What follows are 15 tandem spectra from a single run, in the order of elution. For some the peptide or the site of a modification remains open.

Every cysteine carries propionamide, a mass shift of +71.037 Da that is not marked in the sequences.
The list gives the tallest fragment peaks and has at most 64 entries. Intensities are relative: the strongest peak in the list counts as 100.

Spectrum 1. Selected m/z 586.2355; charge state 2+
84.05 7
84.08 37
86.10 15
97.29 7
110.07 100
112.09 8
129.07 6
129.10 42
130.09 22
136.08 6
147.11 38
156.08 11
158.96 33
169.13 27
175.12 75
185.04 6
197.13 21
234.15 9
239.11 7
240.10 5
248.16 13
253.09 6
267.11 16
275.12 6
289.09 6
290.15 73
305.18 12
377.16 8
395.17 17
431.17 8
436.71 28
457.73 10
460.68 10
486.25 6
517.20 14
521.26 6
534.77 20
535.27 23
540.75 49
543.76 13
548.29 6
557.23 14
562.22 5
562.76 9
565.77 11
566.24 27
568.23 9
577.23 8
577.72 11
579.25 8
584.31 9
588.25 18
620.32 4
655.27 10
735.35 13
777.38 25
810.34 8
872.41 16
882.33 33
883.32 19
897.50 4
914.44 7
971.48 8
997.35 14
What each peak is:
110.07	Imm-H
175.12	y1+
290.15	y2+
882.33	b7+
86.10	Imm-L/I
517.20	b4+
997.35	b8+
577.72	p-NH3++
655.27	y5+
568.23	y4+
577.23	p-H2O++
112.09	Imm-R-NH3
136.08	Imm-Y
289.09	b2+
Suggested sequence: HEIDSYDDR and a sodium ion in place of a proton (+21.982 Da), position not fixed by the fragments (prob. 90%)
Measured neutral mass: 1170.456 Da

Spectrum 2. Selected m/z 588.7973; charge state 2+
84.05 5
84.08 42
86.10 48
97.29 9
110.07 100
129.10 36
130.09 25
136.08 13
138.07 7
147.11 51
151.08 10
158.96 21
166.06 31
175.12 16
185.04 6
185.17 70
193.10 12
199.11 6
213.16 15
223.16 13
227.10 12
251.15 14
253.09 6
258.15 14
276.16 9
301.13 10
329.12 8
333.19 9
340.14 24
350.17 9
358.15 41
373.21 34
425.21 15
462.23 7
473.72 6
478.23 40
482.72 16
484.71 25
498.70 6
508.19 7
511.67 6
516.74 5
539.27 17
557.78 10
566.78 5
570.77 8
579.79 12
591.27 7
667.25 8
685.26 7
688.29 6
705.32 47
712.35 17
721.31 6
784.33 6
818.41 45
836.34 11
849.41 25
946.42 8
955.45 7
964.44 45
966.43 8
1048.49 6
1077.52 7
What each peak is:
110.07	Imm-H
185.17	a2+
147.11	y1+
86.10	Imm-L/I
964.44	y8+
84.08	Imm-K-NH3
129.10	y1-H2O+
130.09	y1-NH3+
849.41	y7+
712.35	y6+
539.27	y9++
482.72	y8++
213.16	b2+
425.21	y7++
258.15	y2-H2O+
579.79	p-H2O++
276.16	y2+
946.42	y8-H2O+
1077.52	y9+
253.09	int DH
473.72	y8-H2O++
84.05	Imm-E-H2O
Suggested sequence: VIDHAIETEK and a sodium ion in place of a proton (+21.982 Da), position not fixed by the fragments (prob. 90%)
Measured neutral mass: 1175.580 Da

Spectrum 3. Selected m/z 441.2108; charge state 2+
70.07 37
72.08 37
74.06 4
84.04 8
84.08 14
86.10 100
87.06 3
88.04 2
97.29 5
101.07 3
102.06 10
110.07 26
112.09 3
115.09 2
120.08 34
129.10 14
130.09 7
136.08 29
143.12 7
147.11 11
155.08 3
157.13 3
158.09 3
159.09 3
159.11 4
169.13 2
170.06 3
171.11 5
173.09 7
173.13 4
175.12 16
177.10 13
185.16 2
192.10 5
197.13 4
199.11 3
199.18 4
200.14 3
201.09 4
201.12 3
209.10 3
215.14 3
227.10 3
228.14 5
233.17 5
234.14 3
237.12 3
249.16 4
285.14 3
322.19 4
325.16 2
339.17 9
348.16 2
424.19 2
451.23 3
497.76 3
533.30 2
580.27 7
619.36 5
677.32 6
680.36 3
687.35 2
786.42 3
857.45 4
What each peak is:
70.07	Imm-P
120.08	Imm-F
175.12	y1+
177.10	a2+
102.06	Imm-E
339.17	y5++
84.04	Imm-E-H2O
580.27	y4+
677.32	y5+
322.19	y2+
158.09	y1-NH3+
451.23	y3+
112.09	Imm-R-NH3
Suggested sequence: GFPEEFR (prob. 85%)
Calculated monoisotopic mass: 880.4079 Da; Measured neutral mass: 880.407 Da; Cleavage: one end was not made by the enzyme

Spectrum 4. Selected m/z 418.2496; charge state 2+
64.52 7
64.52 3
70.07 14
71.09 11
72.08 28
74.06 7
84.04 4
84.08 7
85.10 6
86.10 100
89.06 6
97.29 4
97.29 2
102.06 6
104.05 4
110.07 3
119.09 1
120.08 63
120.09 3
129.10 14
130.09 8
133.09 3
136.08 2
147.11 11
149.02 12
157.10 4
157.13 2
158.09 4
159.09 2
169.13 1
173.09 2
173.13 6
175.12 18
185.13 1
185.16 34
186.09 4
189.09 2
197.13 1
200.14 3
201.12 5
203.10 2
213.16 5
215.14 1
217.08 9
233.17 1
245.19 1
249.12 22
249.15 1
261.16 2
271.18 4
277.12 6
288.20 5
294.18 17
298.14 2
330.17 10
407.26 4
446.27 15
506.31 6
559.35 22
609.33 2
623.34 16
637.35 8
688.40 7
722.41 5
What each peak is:
86.10	Imm-L/I
120.08	Imm-F
185.16	a2+
72.08	Imm-V
294.18	y2+
623.34	y5+
129.10	y1-H2O+
147.11	y1+
330.17	int SEI
217.08	int SE
130.09	y1-NH3+
84.08	Imm-K-NH3
102.06	Imm-E
722.41	y6+
213.16	b2+
84.04	Imm-E-H2O
407.26	y3+
261.16	int IF
189.09	int SE-CO
233.17	int IF-CO
Suggested sequence: LVSEIFK (prob. 70%)
Measured neutral mass: 834.485 Da

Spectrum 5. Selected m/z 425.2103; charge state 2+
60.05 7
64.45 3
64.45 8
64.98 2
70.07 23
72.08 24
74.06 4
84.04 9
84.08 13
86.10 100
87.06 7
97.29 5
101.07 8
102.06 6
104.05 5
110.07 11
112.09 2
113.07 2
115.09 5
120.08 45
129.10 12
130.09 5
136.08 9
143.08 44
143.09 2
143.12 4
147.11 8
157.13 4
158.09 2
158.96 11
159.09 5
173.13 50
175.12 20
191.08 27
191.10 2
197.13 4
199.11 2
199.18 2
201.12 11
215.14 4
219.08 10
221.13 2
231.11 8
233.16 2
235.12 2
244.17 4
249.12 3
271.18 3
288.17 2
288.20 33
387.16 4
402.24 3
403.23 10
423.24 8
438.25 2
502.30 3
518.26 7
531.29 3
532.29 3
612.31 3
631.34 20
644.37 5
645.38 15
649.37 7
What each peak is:
86.10	Imm-L/I
288.20	y2+
191.08	a2+
631.34	y5+
175.12	y1+
403.23	y3+
219.08	b2+
60.05	a1+
518.26	y4+
104.05	Imm-M
271.18	y2-NH3+
158.09	y1-NH3+
112.09	Imm-R-NH3
Suggested sequence: SMLDDLR (prob. 85%) or MSIDDIR (prob. 10%)
Calculated monoisotopic mass: 848.4062 Da; Measured neutral mass: 848.406 Da; Cleavage: one end was not made by the enzyme

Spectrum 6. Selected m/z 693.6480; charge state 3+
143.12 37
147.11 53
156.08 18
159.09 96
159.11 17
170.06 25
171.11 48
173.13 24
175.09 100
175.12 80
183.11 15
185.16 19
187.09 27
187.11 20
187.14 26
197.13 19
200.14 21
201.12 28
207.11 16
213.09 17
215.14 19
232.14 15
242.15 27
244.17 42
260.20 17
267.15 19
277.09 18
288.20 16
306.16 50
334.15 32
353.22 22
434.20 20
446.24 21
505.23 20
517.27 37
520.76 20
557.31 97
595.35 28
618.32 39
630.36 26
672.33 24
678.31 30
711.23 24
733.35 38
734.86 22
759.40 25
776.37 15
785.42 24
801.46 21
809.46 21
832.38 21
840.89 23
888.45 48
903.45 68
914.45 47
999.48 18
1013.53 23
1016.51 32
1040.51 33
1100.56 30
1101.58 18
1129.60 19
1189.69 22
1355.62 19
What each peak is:
159.09	Imm-W
175.12	y1+
903.45	y9+
306.16	a2+
618.32	y6+
733.35	y7+
1040.51	y10+
334.15	b2+
678.31	y13++
242.15	int LAG
734.86	y14++
505.23	y5+
434.20	y4+
520.76	y10++
1355.62	y13+
Suggested sequence: FWEM[Oxidation]IGEEHGIDLAGSDR via the M+1 peak (prob. 99%)
Calculated monoisotopic mass: 2076.9211 Da; Measured neutral mass: 2077.922 Da (M+1 peak)

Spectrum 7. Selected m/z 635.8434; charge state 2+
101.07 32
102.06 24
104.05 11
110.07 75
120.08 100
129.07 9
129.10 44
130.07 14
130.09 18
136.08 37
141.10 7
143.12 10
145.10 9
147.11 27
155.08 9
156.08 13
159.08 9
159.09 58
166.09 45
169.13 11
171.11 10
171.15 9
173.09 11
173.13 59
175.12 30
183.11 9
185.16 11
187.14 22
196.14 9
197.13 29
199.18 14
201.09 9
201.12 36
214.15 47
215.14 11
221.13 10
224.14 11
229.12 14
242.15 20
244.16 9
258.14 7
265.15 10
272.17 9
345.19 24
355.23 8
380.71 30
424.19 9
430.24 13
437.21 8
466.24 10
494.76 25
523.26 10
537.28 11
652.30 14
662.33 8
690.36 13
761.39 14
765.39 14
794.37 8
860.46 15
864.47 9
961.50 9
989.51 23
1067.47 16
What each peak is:
120.08	Imm-F
110.07	Imm-H
214.15	a2+
166.09	y1+
101.07	a1+
380.71	b8-H2O++
494.76	b10-H2O++
102.06	Imm-E
345.19	b7-H2O++
989.51	b10-NH3+
242.15	b2+
860.46	b9-NH3+
761.39	b8-NH3+
430.24	b9-H2O++
690.36	b7-NH3+
224.14	b2-H2O+
265.15	y2+
437.21	int HAVE
355.23	b3+
Suggested sequence: QLLGSAHAVEVF (prob. 30%)
Measured neutral mass: 1269.672 Da

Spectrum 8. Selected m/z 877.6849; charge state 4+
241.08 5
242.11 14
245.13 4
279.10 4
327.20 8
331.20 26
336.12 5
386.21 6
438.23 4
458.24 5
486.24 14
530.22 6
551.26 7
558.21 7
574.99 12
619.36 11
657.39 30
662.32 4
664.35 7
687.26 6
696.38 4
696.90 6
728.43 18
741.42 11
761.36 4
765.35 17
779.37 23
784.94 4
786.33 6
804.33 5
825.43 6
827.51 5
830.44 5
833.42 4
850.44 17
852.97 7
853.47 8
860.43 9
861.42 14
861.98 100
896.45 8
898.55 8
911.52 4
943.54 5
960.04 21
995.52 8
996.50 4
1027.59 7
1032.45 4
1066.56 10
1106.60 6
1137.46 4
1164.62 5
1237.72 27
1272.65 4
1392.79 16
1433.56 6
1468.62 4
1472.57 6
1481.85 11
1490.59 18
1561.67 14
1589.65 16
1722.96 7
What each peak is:
861.98	y17++
657.39	y6+
1237.72	y12+
331.20	y3+
960.04	y19++
1490.59	b13+
728.43	y7+
1589.65	b14+
242.11	int PGS
486.24	int PGSPF
1561.67	a14+
574.99	y17+++
741.42	y14++
1481.85	y14+
619.36	y12++
853.47	y17-NH3++
898.55	y9+
327.20	int PTK
1722.96	y17+
1027.59	y10+
558.21	b5-H2O+
852.97	y17-H2O++
786.33	b7-H2O+
1106.60	y22++
1472.57	b13-H2O+
687.26	b6-H2O+
1433.56	b12+
827.51	y8+
241.08	b2-H2O+
804.33	b7+
1032.45	b9+
911.52	y18++
245.13	int PF
784.94	y15++
438.23	int PVPGS
Suggested sequence: EEGPYEVEVTYDGVPVPGSPFPLEAVAPTKPSK + a sodium ion in place of a proton (+21.982 Da) (site open) (prob. 90%)
Measured neutral mass: 3506.710 Da

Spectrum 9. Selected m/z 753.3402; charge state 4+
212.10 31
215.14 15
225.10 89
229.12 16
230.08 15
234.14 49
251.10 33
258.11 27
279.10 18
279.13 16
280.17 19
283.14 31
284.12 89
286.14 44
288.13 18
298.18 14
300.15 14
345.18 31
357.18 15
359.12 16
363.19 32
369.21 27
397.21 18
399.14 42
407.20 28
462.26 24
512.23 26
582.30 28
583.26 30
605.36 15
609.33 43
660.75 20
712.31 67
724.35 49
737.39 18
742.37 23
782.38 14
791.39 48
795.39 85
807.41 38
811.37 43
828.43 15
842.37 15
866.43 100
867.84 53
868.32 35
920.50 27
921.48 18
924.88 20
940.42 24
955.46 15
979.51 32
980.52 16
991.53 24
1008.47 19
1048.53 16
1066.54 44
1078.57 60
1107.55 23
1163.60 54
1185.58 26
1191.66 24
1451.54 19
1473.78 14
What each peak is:
866.43	y8+
225.10	b2+
795.39	y7+
712.31	b6+
1163.60	y11+
867.84	b15++
724.35	y6+
234.14	y2+
791.39	y15++
1066.54	y10+
811.37	b7+
609.33	y5+
399.14	b3+
363.19	y3+
979.51	y9+
345.18	y3-H2O+
583.26	b5+
582.30	y11++
258.11	int AAD
369.21	int PSLA
512.23	b4+
940.42	b8+
462.26	y4+
280.17	int LPS-H2O
359.12	int END
1048.53	y10-H2O+
229.12	int EV
230.08	int ND
782.38	y15-H2O++
300.15	int AEV
298.18	int LPS
Suggested sequence: SHCIAEVENDEMPADLPSLAADFVESK with a sodium ion in place of a proton (+21.982 Da); the site is not settled (prob. 90%)
Measured neutral mass: 3009.332 Da

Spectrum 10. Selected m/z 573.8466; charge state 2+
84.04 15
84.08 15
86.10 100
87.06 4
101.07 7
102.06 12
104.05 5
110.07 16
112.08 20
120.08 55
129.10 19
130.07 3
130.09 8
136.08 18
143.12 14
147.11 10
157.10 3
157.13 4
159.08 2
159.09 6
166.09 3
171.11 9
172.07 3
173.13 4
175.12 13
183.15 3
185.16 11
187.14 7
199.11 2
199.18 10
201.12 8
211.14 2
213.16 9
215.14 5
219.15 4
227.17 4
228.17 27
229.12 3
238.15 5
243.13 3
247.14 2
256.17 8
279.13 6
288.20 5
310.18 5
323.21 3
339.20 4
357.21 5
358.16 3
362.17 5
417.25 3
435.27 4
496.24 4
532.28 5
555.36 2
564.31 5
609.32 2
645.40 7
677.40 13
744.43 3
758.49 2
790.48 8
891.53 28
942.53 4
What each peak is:
86.10	Imm-L/I
120.08	Imm-F
891.53	y7+
228.17	a2+
129.10	a1+
84.04	Imm-E-H2O
84.08	Imm-K-NH3
175.12	y1+
677.40	y5+
102.06	Imm-E
199.18	int IL-CO
201.12	int VT
256.17	b2+
790.48	y6+
187.14	int TI-CO
238.15	b2-H2O+
215.14	int TI
564.31	y4+
357.21	b3+
435.27	y3+
227.17	int IL
339.20	y5++
173.13	int VT-CO
243.13	int LE
157.10	b1+
Suggested sequence: [Formyl]-KVTILELFR (prob. 25%)
Measured neutral mass: 1145.679 Da

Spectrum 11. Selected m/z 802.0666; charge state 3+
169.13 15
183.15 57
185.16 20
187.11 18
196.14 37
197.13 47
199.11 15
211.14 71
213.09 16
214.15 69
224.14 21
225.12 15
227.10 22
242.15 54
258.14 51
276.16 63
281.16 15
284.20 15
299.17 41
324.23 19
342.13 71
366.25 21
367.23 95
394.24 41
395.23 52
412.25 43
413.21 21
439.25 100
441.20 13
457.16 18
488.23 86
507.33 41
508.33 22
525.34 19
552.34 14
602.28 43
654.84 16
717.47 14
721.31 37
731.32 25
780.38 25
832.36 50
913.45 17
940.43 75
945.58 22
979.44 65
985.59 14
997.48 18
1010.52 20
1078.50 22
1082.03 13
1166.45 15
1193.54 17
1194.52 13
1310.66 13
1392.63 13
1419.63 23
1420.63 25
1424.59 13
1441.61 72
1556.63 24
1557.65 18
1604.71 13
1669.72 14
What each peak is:
439.25	int PLLD
488.23	y4+
940.43	y16++
1441.61	y12+
342.13	int PDE
211.14	int IP
214.15	a2+
979.44	y8+
276.16	y2+
183.15	int IP-CO
242.15	b2+
395.23	b4-NH3+
258.14	y2-H2O+
832.36	y7+
412.25	b4+
602.28	y5+
299.17	b3+
507.33	b5-H2O+
394.24	b4-H2O+
721.31	y12++
731.32	y6+
1556.63	y13+
1078.50	y9+
945.58	b9-H2O+
224.14	b2-H2O+
525.34	b5+
324.23	int IIP
1193.54	y10+
213.09	int DP
284.20	int LGI
225.12	b2-NH3+
281.16	b3-H2O+
1669.72	y14+
717.47	b7-H2O+
1082.03	y19++
1424.59	y12-NH3+
Suggested sequence: QLGIIPLLDPEDVFTENPDEK with a sodium ion in place of a proton (+21.982 Da); the site is not settled (prob. 90%)
Measured neutral mass: 2403.178 Da

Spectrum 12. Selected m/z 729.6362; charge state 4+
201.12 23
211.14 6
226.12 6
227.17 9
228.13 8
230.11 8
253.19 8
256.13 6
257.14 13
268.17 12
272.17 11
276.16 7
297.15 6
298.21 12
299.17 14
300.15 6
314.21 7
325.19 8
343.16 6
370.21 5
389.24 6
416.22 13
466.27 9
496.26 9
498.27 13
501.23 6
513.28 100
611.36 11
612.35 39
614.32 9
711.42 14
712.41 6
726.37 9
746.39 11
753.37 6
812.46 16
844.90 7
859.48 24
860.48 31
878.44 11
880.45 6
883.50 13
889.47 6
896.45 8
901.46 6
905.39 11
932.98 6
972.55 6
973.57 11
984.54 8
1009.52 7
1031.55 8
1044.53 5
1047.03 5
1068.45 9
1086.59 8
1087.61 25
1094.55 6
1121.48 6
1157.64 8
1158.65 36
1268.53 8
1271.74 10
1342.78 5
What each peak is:
513.28	y5+
612.35	y6+
812.46	y8+
711.42	y7+
883.50	y9+
257.14	y5++
416.22	y4+
496.26	y5-NH3+
614.32	b7+
325.19	int PIN
984.54	y10+
230.11	int SAA
314.21	int LSL
501.23	b6+
300.15	int ADI
932.98	y18++
226.12	b3-H2O+
889.47	y17++
297.15	b4-H2O+
Suggested sequence: VGSAADIPINISETDLSLLTATVVPPSGR with a sodium ion in place of a proton (+21.982 Da) (unlocalised) (prob. 40%)
Measured neutral mass: 2914.516 Da

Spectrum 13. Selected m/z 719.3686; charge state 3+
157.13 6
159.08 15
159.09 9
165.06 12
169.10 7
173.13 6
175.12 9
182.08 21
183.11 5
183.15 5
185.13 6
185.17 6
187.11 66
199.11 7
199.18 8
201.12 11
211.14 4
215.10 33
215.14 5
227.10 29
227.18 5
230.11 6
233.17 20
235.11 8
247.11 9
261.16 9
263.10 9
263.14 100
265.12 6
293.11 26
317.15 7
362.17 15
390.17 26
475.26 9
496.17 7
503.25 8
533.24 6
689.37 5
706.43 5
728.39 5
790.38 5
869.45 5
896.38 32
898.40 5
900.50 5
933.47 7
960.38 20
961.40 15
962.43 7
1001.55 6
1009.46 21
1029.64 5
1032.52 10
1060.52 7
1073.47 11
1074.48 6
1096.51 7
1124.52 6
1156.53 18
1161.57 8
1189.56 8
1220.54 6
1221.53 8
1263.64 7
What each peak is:
263.14	y2+
159.08	b2+
1032.52	y9-NH3+
317.15	b4+
230.11	b3+
533.24	b6-H2O+
790.38	b9-H2O+
Suggested sequence: SAASYALGSISVGNLPEYLPF (prob. 60%)
Measured neutral mass: 2155.084 Da

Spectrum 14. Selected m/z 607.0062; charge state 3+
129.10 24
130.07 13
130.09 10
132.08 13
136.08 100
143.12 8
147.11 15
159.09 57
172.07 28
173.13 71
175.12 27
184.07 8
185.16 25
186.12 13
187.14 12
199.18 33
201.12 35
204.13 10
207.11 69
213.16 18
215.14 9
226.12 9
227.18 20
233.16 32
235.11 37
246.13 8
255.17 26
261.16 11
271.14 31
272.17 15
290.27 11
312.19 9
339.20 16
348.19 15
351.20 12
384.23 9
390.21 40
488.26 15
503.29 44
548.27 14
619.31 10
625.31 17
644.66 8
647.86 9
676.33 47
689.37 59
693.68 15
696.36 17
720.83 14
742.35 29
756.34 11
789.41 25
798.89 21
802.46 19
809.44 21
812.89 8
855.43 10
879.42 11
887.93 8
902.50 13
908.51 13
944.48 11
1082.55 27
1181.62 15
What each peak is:
1082.55	y9+
255.17	b2+
129.10	y1-H2O+
809.44	y7+
227.18	a2+
696.36	y6+
147.11	y1+
488.26	y4+
1181.62	y10+
186.12	y2-H2O+
908.51	y8+
351.20	y3+
204.13	y2+
130.09	y1-NH3+
312.19	b3+
Suggested sequence: [Formyl]-LLGNVLVCVLAHHFGK (prob. 85%)
Calculated monoisotopic mass: 1817.9974 Da; Measured neutral mass: 1817.997 Da

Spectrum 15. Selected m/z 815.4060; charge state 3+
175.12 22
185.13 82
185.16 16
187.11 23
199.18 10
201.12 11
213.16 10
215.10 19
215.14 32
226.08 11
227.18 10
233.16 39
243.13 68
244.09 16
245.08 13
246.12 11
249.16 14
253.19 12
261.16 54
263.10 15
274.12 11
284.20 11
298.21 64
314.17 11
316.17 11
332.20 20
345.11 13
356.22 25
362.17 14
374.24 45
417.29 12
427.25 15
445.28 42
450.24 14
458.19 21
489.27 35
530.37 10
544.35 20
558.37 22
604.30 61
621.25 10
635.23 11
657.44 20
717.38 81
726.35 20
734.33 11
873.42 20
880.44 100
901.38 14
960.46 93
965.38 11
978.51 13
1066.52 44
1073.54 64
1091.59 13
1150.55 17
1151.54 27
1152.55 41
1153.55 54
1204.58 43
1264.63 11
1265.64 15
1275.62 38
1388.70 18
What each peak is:
880.44	y7+
185.13	b2+
717.38	y6+
298.21	b3+
604.30	y5+
1153.55	y9+
374.24	y3+
1066.52	y8+
445.28	b4+
489.27	y4+
558.37	b5+
458.19	int LDDN
657.44	b6+
362.17	int VFD
345.11	int DDN
417.29	a4+
530.37	a5+
Suggested sequence: ALLFLVFDENESWYLDDNIK (prob. 99%)
Calculated monoisotopic mass: 2443.1947 Da; Measured neutral mass: 2443.196 Da; Cleavage: one end was not made by the enzyme

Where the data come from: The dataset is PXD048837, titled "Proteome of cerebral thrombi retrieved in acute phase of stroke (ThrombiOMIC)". Sample from Homo sapiens. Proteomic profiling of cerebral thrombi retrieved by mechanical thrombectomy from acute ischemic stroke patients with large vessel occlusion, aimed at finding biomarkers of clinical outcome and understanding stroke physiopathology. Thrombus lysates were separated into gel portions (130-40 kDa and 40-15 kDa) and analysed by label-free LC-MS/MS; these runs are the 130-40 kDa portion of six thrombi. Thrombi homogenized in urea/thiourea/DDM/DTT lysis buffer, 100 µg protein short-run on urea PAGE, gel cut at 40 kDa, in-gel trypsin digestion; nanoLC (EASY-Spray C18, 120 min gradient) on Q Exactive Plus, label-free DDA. Experimental condition: material: cerebral thrombus; clinical group: acute ischemic stroke with large vessel occlusion; treatment: mechanical thrombectomy; extract: gel portion 130-40 kDa, in-gel tryptic digest. The proteins had been digested by trypsin. The technique used to fragment the peptides was HCD.